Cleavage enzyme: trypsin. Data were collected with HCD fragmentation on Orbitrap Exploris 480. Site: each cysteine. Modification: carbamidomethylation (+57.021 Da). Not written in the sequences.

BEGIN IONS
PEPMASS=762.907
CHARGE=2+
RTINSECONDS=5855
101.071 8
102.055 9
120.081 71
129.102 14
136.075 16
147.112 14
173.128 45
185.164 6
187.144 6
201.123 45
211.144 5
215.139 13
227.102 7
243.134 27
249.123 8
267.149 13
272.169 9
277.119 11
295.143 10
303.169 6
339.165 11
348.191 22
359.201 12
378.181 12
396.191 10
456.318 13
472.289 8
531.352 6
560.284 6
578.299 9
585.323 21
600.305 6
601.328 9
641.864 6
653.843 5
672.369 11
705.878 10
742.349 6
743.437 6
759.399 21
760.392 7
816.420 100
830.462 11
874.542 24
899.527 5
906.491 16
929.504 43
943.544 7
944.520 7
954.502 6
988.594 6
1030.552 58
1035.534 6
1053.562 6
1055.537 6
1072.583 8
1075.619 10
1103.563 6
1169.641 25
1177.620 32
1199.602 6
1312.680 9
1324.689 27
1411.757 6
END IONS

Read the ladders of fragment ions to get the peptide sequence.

With m/z 762.907 and charge 2+, the precursor has a neutral mass of 1523.799 Da.

y series, reading in from the C-terminus, initial value water plus a proton (19.018):
y2 272.169: +253.151 = a gap that fits P + R (order open)
y3 359.201: +87.032 = S
y4 472.289: +113.088 = L/I
y5 601.328: +129.039 = E
y6 672.369: +71.041 = A
y7 759.399: +87.030 = S
y8 816.420: +57.021 = G
y9 929.504: +113.084 = L/I
y10 1030.552: +101.048 = T
y11 1177.620: +147.068 = F
y12 1324.689: +147.069 = F
Step from the final y ion to the whole peptide (MH+): 200.12 = a gap that fits L/I + S, or T + V (order open)

b series, reading in from the N-terminus, initial value a proton (1.007):
b2 201.123: +200.116 = a gap that fits L/I + S, or T + V (order open)
b3 348.191: +147.068 = F

These steps get as far as [200.116]FFTLGSAELS[253.151], leaving the gaps open. Any L could be I.

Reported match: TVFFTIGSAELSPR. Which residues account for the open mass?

200.116 = TV (calculated 200.116)
253.151 = PR (calculated 253.154)
The whole peptide comes to 1523.798 Da, against 1523.799 measured.

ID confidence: 0.99
Matched peaks: {"272.17": "y2", "359.20": "y3", "472.29": "y4", "601.33": "y5", "672.37": "y6", "759.40": "y7", "816.42": "y8", "929.50": "y9", "1030.55": "y10", "1177.62": "y11", "1324.69": "y12", "201.12": "b2", "348.19": "b3", "653.84": "y12-H2O²⁺", "578.30": "b5-H2O", "173.13": "a2", "187.14": "internal TI-CO", "215.14": "internal TI", "243.13": "internal EL", "249.12": "internal FT", "267.15": "internal FF-CO", "295.14": "internal FF", "378.18": "internal FFT-H2O", "396.19": "internal FFT", "102.06": "Imm-E", "120.08": "Imm-F"}